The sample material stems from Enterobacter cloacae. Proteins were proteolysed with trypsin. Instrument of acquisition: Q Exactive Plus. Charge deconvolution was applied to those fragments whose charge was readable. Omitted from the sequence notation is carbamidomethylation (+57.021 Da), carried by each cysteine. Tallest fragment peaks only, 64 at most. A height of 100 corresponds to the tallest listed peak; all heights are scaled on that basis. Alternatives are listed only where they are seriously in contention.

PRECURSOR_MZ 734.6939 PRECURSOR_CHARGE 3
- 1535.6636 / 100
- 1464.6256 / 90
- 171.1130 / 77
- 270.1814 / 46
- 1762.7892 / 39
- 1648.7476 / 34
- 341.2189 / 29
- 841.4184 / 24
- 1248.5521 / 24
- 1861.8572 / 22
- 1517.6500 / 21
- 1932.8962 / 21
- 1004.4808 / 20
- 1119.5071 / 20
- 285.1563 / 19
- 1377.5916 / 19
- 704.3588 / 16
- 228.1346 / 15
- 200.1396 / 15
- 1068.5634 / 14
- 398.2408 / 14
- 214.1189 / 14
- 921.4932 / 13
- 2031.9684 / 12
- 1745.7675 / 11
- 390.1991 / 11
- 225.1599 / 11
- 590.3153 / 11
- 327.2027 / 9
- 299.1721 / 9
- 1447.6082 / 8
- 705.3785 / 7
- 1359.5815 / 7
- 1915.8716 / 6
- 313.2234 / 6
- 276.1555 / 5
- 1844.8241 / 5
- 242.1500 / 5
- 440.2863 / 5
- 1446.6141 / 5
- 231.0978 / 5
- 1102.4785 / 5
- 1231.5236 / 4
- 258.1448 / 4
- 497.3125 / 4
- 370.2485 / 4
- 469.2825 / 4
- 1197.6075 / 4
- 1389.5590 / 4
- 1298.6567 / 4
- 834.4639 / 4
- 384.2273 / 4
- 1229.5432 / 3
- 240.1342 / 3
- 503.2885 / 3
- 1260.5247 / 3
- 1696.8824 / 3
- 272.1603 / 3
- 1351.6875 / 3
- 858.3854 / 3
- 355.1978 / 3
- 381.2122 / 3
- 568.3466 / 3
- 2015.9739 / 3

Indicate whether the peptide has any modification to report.
No, none to report.

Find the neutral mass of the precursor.
2201.060 Da, found by subtracting 1.00728 from the m/z and multiplying the difference by 3.

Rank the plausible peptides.
AVVAVNLASEEDYHNSLNEK
Confidence in the match: 99%

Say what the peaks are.
276.1555 is y2 +EK; 390.1991 is y3 +N; 503.2885 is y4 +L; 590.3153 is y5 +S; 704.3588 is y6 +N; 841.4184 is y7 +H; 1004.4808 is y8 +Y; 1119.5071 is y9 +D; 1248.5521 is y10 +E; 1377.5916 is y11 +E; 1464.6256 is y12 +S; 1535.6636 is y13 +A; 1648.7476 is y14 +L; 1762.7892 is y15 +N; 1861.8572 is y16 +V; 1932.8962 is y17 +A; 2031.9684 is y18 +V; 171.1130 is b2 +AV; 270.1814 is b3 +V; 341.2189 is b4 +A; 440.2863 is b5 +V; 258.1448 is y2-18; 1102.4785 is y9-17; 1231.5236 is y10-17; 1359.5815 is y11-18; 1446.6141 is y12-18; 1447.6082 is y12-17; 1517.6500 is y13-18; 1745.7675 is y15-17; 1844.8241 is y16-17; 1915.8716 is y17-17; 313.2234 is a4; 200.1396 is internal NL-28; 214.1189 is internal VN; 228.1346 is internal NL; 272.1603 is internal LAS; 285.1563 is internal AVN; 299.1721 is internal NLA; 327.2027 is internal VNL; 384.2273 is internal VAVN; 398.2408 is internal AVNL

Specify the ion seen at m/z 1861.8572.
mz=1861.8572; ion=y16; description=the last 16 residues (VNLASEEDYHNSLNEK), charge 1+